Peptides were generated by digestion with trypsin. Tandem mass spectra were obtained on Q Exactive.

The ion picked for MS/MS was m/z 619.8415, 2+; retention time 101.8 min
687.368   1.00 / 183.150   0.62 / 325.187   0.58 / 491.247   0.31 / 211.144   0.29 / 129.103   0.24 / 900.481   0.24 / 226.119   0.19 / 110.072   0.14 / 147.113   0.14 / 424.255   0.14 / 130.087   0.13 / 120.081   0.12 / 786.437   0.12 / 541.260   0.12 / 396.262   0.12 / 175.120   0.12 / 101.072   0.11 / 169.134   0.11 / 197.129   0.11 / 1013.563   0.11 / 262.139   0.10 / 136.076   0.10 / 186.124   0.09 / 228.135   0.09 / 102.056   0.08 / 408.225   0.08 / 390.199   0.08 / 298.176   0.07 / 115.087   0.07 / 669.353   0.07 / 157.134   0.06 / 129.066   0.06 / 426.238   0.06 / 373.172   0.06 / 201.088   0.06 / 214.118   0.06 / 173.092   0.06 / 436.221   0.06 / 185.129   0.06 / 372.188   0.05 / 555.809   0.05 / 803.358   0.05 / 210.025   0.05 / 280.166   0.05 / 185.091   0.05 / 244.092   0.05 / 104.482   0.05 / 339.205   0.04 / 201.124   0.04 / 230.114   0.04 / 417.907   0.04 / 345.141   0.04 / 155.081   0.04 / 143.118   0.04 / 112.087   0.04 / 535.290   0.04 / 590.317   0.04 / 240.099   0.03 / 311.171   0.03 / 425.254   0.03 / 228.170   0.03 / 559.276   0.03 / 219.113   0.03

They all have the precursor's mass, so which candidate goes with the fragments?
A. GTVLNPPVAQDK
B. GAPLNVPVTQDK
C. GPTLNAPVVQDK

B, that is, GAPLNVPVTQDK.

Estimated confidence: 99%
Ions assigned:
101.072 a2
129.066 b2
129.103 y1-18
130.087 y1-17
147.113 y1
169.134 VP-28 internal
183.150 PL-28 internal
186.124 NV-28 internal
197.129 VP internal
201.124 VT internal
211.144 PL internal
214.118 NV internal
226.119 b3
228.135 LN internal
230.114 TQ internal
244.092 QD internal
262.139 y2
280.166 PVT-18 internal
298.176 PVT internal
311.171 NVP internal
325.187 PLN internal
339.205 b4
345.141 TQD internal
372.188 y3-18
373.172 y3-17
390.199 y3
424.255 PLNV internal
426.238 PVTQ internal
436.221 b5-17
491.247 y4
535.290 b6-17
541.260 PVTQD internal
555.809 y10^2
590.317 y5
669.353 y6-18
687.368 y6
786.437 y7
900.481 y8
1013.563 y9